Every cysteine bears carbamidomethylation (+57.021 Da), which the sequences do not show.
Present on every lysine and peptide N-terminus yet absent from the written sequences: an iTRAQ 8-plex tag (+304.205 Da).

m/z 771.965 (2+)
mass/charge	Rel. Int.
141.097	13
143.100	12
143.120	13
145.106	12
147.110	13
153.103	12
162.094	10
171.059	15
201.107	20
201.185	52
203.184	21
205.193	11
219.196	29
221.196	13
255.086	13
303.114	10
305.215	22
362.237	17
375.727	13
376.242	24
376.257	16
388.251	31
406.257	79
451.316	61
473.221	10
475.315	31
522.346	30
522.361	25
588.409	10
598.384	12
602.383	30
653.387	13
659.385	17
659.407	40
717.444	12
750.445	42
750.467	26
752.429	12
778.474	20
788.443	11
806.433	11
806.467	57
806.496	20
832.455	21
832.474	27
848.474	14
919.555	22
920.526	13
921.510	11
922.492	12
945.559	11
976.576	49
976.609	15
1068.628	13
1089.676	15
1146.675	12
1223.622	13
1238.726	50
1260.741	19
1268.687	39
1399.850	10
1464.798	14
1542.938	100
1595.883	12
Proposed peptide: AVLEDIFK - 90%
Elemental formula: C58[13C]14H119N15[15N]2O19 | Calculated monoisotopic mass: 1541.9279 Da | Backbone bonds with an ion: 7 of 7 | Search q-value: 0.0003 | Protein match: Peptidyl-prolyl cis-trans isomerase FKBP7 (Fkbp7, O54998) | Location: 188-195 | Measured neutral mass: 1541.915 Da
Fragment ions: {"y1": 451.32, "y2": 598.38, "y6": 1068.63, "b1": 376.26, "b2": 475.32, "b3": 588.41, "b4": 717.44, "b5": 832.47, "b6": 945.56, "precursor": 1542.94, "intact tag": 305.22}

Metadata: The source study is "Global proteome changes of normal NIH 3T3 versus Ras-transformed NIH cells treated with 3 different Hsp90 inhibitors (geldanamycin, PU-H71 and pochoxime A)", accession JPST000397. Origin (species): Mus musculus. The sample: material: cultured fibroblast cells; time: 24 h treatment; medium: DMEM with 10% fetal bovine serum; mixed in run: normal NIH-3T3 and Ras-transformed NIH-3T3 cells treated with vehicle (DMSO), geldanamycin, PU-H71 or pochoxime A. Digestion enzyme: trypsin. Measurements were performed with TripleTOF 5600 as the instrument.